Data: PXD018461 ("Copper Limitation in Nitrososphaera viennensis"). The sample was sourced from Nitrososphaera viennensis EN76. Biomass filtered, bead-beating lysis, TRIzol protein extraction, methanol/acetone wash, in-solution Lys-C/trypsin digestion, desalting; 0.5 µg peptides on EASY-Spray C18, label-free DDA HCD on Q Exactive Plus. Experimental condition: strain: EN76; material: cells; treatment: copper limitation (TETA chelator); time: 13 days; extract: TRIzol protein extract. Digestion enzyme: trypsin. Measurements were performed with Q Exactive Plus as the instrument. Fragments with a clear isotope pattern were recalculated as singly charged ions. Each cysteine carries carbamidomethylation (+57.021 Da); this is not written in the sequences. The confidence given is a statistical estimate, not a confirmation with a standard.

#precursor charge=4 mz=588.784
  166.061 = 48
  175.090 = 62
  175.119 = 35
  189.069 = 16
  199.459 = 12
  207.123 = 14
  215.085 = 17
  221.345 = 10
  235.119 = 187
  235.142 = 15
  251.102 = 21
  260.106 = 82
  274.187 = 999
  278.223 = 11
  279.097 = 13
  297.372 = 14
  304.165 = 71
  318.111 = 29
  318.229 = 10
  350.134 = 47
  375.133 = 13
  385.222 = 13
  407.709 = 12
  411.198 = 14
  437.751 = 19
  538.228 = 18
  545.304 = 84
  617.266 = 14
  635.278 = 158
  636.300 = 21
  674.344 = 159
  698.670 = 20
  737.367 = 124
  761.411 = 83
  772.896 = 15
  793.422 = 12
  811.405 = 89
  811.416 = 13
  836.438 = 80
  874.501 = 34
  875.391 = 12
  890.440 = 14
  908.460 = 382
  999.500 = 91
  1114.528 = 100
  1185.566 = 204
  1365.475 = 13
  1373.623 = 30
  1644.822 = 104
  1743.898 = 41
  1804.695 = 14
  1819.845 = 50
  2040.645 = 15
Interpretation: AGMADYVTLNRHDPHEGVDVR, good
Modifications: none | Monoisotopic mass: 2351.1077 Da | Bonds covered: 9 of 20 | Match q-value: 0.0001 | Protein: Putative tRNA methyltransferase complex GCD14 subunit (NVIE_025600, A0A060HNW9) | Location: 143-163 | Order not fixed by the main ion series: A1-M3, A4-Y6, T8-D13, G17-D19
Peak assignments:
- 175.119: y1
- 189.069: int GM
- 207.123: int PH-CO
- 235.119: int PH
- 251.102: int DY-CO
- 260.106: b3
- 274.187: y2
- 279.097: int DY
- 318.111: int MAD
- 350.134: int ADY
- 375.133: int GMAD
- 545.304: y5
- 635.278: int PHEGVD
- 674.344: y6
- 811.405: y7
- 890.440: y8-H2O
- 908.460: y8
- 1644.822: y14
- 1743.898: y15